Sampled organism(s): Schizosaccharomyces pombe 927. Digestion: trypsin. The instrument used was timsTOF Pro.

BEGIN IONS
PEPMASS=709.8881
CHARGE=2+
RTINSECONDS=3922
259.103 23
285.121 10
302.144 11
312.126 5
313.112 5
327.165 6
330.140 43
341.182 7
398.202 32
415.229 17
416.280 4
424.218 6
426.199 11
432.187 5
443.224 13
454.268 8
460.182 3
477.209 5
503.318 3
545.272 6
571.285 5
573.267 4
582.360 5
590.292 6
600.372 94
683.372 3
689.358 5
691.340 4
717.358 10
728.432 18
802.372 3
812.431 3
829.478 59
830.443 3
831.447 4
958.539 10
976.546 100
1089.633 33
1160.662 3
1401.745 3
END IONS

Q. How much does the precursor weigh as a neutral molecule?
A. Subtract 1.00728 from the m/z and multiply the result by 2: 1417.762 Da.

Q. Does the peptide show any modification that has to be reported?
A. No.

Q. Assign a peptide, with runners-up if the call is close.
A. SGNAIFTQPSGVLK, confident, 99%

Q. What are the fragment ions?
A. 503.32 (y5) | 600.37 (y6) | 728.43 (y7) | 829.48 (y8) | 976.55 (y9) | 1089.63 (y10) | 1160.66 (y11) | 259.10 (b3) | 330.14 (b4) | 443.22 (b5) | 590.29 (b6) | 691.34 (b7) | 582.36 (y6-H2O) | 958.54 (y9-H2O) | 312.13 (b4-H2O) | 313.11 (b4-NH3) | 426.20 (b5-NH3) | 573.27 (b6-NH3) | 802.37 (b8-NH3) | 302.14 (a4) | 415.23 (a5) | 327.17 (int. TQP) | 341.18 (int. PSGV) | 454.27 (int. PSGVL)

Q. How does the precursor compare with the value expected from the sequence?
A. Error in ppm: +3.6 (calculated m/z 709.8855).

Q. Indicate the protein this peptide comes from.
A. Sulfide:quinone oxidoreductase, mitochondrial (hmt2, O94284), residues 190 to 203.

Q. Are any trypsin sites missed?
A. None.

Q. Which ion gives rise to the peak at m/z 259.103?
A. m/z 259.103 is assigned as b3, that is, the first 3 residues (SGN), charge 1+.